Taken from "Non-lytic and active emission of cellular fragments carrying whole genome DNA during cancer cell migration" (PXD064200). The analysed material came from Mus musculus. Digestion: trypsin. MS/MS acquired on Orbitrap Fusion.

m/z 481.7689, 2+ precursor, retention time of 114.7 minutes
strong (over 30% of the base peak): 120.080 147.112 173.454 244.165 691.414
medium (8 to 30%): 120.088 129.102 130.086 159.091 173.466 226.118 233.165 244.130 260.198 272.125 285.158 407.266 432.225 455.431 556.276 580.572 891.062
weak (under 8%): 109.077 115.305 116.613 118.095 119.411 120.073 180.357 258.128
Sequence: [Acetyl]-QTGNIFLK
Chance of being right: 0.95
Molecular formula: C44H71N11O13 | Calculated monoisotopic mass: 961.5233 Da | Precursor error: -0.0 ppm | Backbone bonds with an ion: 4 of 7 | Protein: Phospholipid-transporting ATPase ABCA3 (Abca3, Q8R420) | Protein positions: 167-174 | Order taken from the database: Q1-T2, G3-I5
Fragment ions:
imm(F) 120.080
y1-H2O 129.102
y1-NH3 130.086
y1 147.112
a2 244.130
y2 260.198
b2 272.125
int(GNI) 285.158
y3 407.266
int(GNIF) 432.225
b5 556.276
y6 691.414